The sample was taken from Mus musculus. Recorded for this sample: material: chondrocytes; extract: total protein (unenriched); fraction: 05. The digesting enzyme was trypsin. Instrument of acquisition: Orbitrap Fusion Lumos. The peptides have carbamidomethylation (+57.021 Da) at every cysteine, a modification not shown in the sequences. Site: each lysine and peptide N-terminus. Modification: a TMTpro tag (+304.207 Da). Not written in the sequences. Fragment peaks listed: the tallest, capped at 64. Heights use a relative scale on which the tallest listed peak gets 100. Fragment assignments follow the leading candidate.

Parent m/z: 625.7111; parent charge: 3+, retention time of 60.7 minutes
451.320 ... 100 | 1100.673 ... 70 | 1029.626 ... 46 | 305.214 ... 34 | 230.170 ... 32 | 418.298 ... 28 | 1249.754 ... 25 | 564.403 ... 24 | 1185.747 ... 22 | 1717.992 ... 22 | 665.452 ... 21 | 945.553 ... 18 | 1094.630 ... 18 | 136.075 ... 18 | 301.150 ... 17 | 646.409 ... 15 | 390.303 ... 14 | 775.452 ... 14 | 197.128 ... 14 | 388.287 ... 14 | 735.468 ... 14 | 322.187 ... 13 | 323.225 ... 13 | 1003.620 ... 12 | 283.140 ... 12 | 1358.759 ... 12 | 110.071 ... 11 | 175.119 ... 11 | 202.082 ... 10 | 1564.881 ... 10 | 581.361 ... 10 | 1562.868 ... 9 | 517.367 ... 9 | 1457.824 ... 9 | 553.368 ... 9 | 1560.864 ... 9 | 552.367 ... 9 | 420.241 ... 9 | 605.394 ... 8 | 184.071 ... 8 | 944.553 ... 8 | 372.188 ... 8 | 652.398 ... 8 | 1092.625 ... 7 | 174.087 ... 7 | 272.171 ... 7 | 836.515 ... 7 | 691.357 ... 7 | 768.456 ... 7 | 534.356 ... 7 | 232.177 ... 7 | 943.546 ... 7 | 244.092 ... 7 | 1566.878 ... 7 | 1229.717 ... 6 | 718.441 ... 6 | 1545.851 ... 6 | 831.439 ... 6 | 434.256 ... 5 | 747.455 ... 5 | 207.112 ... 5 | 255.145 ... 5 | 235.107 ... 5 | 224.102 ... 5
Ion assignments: y1 = 175.12; y2 = 272.17; y6 = 1003.62; y7 = 1100.67; y8 = 1229.72; y9 = 1358.76; y10 = 1457.82; b1 = 418.30; b2 = 517.37; b3 = 646.41; b4 = 775.45; y2-NH3 = 255.15; a1 = 390.30; a4 = 747.46; intact tag = 305.21
Candidates:
1. LVEEPPTTKPR [0.99]
Monoisotopic mass: 1874.1122 Da; Error: -0.4 ppm; Protein match: Ras-related protein Rab-32 (Rab32, Q9CZE3)